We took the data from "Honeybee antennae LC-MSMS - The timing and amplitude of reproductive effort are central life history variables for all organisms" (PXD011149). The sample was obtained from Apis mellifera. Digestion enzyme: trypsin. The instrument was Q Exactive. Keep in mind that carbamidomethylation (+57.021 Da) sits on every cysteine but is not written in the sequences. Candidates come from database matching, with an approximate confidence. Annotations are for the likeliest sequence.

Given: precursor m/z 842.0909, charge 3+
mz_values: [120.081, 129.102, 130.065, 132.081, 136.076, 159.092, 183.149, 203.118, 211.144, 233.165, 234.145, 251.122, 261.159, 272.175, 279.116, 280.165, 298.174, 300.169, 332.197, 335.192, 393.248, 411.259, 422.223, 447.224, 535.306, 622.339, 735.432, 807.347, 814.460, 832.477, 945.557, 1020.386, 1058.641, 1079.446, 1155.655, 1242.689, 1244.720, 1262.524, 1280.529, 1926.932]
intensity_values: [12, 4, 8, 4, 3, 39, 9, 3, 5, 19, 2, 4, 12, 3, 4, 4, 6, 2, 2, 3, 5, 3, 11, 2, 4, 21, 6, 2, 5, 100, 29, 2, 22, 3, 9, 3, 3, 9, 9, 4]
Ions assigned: F immonium at 120.081, y1-H2O at 129.102, y3-H2O++ at 159.092, int. IP-CO at 183.149, int. IP at 211.144, a2 at 233.165, y2 at 234.145, b2 at 261.159, int. WI-CO at 272.175, int. PIS-H2O at 280.165, int. PIS at 298.174, int. WI at 300.169, b3 at 332.197, y3 at 335.192, int. IPIS at 411.259, y4 at 422.223, b4 at 447.224, y5 at 535.306, y6 at 622.339, y7 at 735.432, b8 at 807.347, y8-H2O at 814.460, y8 at 832.477, y9 at 945.557, y10 at 1058.641, b11 at 1079.446, y11 at 1244.720, b13-H2O at 1262.524, b13 at 1280.529
Peptide call: FLADGSTDTGNNSWIIPISISTSK, probability 99%
Chemical formula: C111H174N28O39
Monoisotopic mass: 2523.2493 Da
Precursor error: +0.6 ppm
Cleavages seen: 15 of 23
From protein: Aminopeptidase (410769, A0A7M7R8B2)
Protein positions: 482-505
Protein's organism: Apis mellifera
Precursor neutral mass: 2523.251 Da
Order not shown by the fragments: F1-L2, G5-D8, T9-N11, N12-S13, S23-K24